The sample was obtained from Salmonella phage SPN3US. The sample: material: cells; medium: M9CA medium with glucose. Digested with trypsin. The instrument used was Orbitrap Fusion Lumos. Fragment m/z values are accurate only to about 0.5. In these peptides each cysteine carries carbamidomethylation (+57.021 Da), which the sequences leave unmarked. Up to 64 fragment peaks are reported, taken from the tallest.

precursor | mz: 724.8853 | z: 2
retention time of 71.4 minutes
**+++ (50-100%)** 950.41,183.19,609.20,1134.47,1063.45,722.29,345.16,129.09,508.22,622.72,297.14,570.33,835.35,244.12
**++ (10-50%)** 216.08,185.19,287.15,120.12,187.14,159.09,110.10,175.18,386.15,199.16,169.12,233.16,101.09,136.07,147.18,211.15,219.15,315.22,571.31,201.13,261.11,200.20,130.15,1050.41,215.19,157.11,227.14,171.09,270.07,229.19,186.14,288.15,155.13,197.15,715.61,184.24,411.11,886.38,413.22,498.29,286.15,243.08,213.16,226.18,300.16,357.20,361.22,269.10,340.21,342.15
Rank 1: VSQALDILTYTN[-17.0265]K - more likely than not, 75% or another sequence or form - less likely, 25%
Precursor neutral mass: 1447.756 Da
Peak annotations: y1+ = 147.18 | y2+ = 244.12 | y3+ = 345.16 | y4+ = 508.22 | y5+ = 609.20 | y6+ = 722.29 | y7+ = 835.35 | y8+ = 950.41 | y9+ = 1063.45 | y10+ = 1134.47 | b2+ = 187.14 | b3+ = 315.22 | b4+ = 386.15 | y1-H2O+ = 129.09 | b2-H2O+ = 169.12 | b3-H2O+ = 297.14 | a2+ = 159.09 | a3+ = 287.15 | imm Y = 136.07